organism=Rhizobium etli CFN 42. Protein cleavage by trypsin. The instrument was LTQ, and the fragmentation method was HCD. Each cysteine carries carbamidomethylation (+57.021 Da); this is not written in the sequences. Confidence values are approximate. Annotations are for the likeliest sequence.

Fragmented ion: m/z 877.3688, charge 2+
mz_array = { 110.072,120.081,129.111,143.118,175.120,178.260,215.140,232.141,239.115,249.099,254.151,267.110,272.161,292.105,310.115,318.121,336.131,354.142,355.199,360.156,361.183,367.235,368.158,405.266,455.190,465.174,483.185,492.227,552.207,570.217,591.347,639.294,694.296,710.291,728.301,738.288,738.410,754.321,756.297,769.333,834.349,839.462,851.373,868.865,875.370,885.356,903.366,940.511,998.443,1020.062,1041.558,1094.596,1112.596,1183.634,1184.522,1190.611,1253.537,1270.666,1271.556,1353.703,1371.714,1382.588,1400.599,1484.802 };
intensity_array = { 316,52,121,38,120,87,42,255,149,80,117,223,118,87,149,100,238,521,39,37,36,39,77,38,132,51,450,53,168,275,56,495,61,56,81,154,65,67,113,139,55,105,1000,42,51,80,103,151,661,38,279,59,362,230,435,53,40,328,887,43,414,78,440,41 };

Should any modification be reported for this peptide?
None.

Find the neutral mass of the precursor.
By the relation M = (m/z − 1.00728) × 2, M is 1752.723 Da.

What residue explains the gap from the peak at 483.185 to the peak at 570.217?
Measured gap 87.032 versus residue mass 87.032: a match to serine (S).

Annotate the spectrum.
y(1) = 175.120; y(2) = 232.141; y(3) = 361.183; y(4) = 492.227; y(5) = 639.294; y(6) = 754.321; y(7) = 851.373; y(8) = 998.443; y(9) = 1184.522; y(10) = 1271.556; y(11) = 1400.599; y(12)++ = 769.333; b(3) = 354.142; b(4) = 483.185; b(5) = 570.217; b(6) = 756.297; b(7) = 903.366; y(7)-NH3 = 834.349; y(10)-H2O = 1253.537; y(11)-H2O = 1382.588; b(3)-H2O = 336.131; b(4)-H2O = 465.174; b(5)-H2O = 552.207; b(6)-H2O = 738.288; b(7)-H2O = 885.356; a(4) = 455.190; a(6) = 728.301; a(7) = 875.370; precursor-NH3++ = 868.865; int. TH = 239.115; int. HE-H2O = 249.099; int. HE = 267.110; int. FPD = 360.156; int. THE = 368.158; Imm-H = 110.072; Imm-F = 120.081

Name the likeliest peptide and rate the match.
DTHESWFPDFMEGR
Posterior probability: 0.99

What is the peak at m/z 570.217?
You are looking at b(5) at m/z 570.217, which corresponds to the first 5 residues (DTHES), charge 1+.